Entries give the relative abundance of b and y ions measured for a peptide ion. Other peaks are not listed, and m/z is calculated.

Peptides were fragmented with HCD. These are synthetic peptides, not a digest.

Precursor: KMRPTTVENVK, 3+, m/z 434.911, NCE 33
pic 147.113 / 619 y1
pic 246.181 / 140 y2
pic 294.671 / 20 y5++
pic 307.676 / 20 b5++
pic 358.200 / 30 b6++
pic 360.224 / 100 y3
pic 407.734 / 60 b7++
pic 416.244 / 40 b3
pic 444.245 / 20 y8++
pic 472.255 / 130 b8++
pic 489.267 / 160 y4
pic 522.296 / 140 y9++
pic 578.811 / 70 b10++
pic 587.816 / 999 y10++
pic 614.344 / 20 b5
pic 689.383 / 40 y6
pic 715.392 / 30 b6
pic 790.430 / 20 y7
pic 814.460 / 30 b7
pic 887.483 / 90 y8
pic 943.503 / 60 b8
pic 1057.546 / 60 b9

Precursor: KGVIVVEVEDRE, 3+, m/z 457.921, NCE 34
pic 148.060 / 649 y1
pic 186.124 / 30 b2
pic 285.192 / 160 b3
pic 304.162 / 320 y2
pic 324.153 / 70 y5++
pic 398.276 / 420 b4
pic 419.188 / 509 y3
pic 497.345 / 999 b5
pic 548.231 / 859 y4
pic 596.413 / 390 b6
pic 612.851 / 10 b11++
pic 647.299 / 699 y5
pic 725.456 / 220 b7
pic 776.342 / 400 y6
pic 824.524 / 20 b8
pic 875.411 / 70 y7

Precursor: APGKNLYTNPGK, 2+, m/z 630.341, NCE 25
pic 147.113 / 100 y1
pic 169.097 / 150 b2
pic 204.134 / 40 y2
pic 226.119 / 40 b3
pic 301.187 / 639 y3
pic 354.214 / 190 b4
pic 415.230 / 100 y4
pic 468.257 / 70 b5
pic 480.251 / 20 b9++
pic 516.278 / 120 y5
pic 517.785 / 70 y9++
pic 528.777 / 30 b10++
pic 546.296 / 270 y10++
pic 557.288 / 40 b11++
pic 581.341 / 140 b6
pic 594.822 / 999 y11++
pic 679.341 / 210 y6
pic 744.404 / 80 b7
pic 792.425 / 120 y7
pic 845.452 / 70 b8
pic 906.468 / 430 y8
pic 959.495 / 420 b9
pic 1034.563 / 40 y9
pic 1091.584 / 230 y10
pic 1113.569 / 60 b11
pic 1188.637 / 20 y11

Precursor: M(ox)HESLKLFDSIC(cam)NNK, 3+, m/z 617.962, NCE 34
pic 147.113 / 782 y1
pic 261.156 / 434 y2
pic 285.102 / 652 b2
pic 375.199 / 217 y3
pic 414.144 / 348 b3
pic 428.223 / 217 b7++
pic 501.176 / 478 b4
pic 535.229 / 956 y4
pic 614.260 / 434 b5
pic 648.313 / 434 y5
pic 676.356 / 391 y11++
pic 735.345 / 782 y6
pic 742.355 / 130 b6
pic 784.393 / 174 y13++
pic 850.372 / 999 y7
pic 997.441 / 956 y8
pic 1110.525 / 434 y9

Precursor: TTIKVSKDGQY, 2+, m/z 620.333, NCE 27
pic 182.081 / 340 y1
pic 203.103 / 400 b2
pic 310.140 / 30 y2
pic 316.187 / 70 b3
pic 367.161 / 50 y3
pic 444.282 / 110 b4
pic 462.743 / 330 y8++
pic 519.285 / 470 y9++
pic 529.796 / 340 b10++
pic 543.350 / 340 b5
pic 569.809 / 160 y10++
pic 610.283 / 150 y5
pic 630.382 / 160 b6
pic 697.315 / 659 y6
pic 758.477 / 70 b7
pic 796.384 / 999 y7
pic 873.504 / 80 b8
pic 924.479 / 769 y8
pic 930.525 / 50 b9
pic 1037.563 / 240 y9

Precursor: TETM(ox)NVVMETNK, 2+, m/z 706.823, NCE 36
pic 147.113 / 216 y1
pic 231.098 / 567 b2
pic 261.156 / 405 y2
pic 332.145 / 135 b3
pic 362.203 / 648 y3
pic 491.246 / 405 y4
pic 622.286 / 837 y5
pic 656.300 / 54 y11++
pic 692.292 / 81 b6
pic 721.355 / 999 y6
pic 820.423 / 270 y7
pic 934.466 / 432 y8
pic 1081.502 / 54 y9
pic 1182.549 / 54 y10

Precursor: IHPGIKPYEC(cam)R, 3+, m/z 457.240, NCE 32
pic 175.119 / 60 y1
pic 251.150 / 539 b2
pic 335.150 / 140 y2
pic 362.658 / 80 y5++
pic 405.224 / 10 b4
pic 426.705 / 90 y6++
pic 464.192 / 40 y3
pic 511.758 / 60 y8++
pic 560.284 / 549 y9++
pic 627.255 / 100 y4
pic 724.308 / 999 y5
pic 852.403 / 150 y6
pic 965.487 / 30 y7
pic 1022.509 / 60 y8

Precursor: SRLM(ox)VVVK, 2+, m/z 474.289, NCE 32
pic 147.113 / 999 y1
pic 244.140 / 50 b2
pic 246.181 / 569 y2
pic 252.634 / 260 b4++
pic 302.168 / 210 b5++
pic 345.250 / 70 y3
pic 351.702 / 100 b6++
pic 357.224 / 30 b3
pic 444.318 / 30 y4
pic 504.260 / 420 b4
pic 591.353 / 20 y5
pic 603.328 / 999 b5
pic 702.397 / 909 b6
pic 704.438 / 50 y6
pic 801.465 / 390 b7

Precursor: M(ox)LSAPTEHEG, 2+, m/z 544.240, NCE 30
pic 261.127 / 839 b2
pic 335.146 / 200 y6++
pic 342.141 / 360 y3
pic 348.159 / 200 b3
pic 419.196 / 70 b4
pic 471.183 / 80 y4
pic 572.231 / 60 y5
pic 669.284 / 999 y6
pic 740.321 / 400 y7
pic 827.353 / 919 y8
pic 940.437 / 100 y9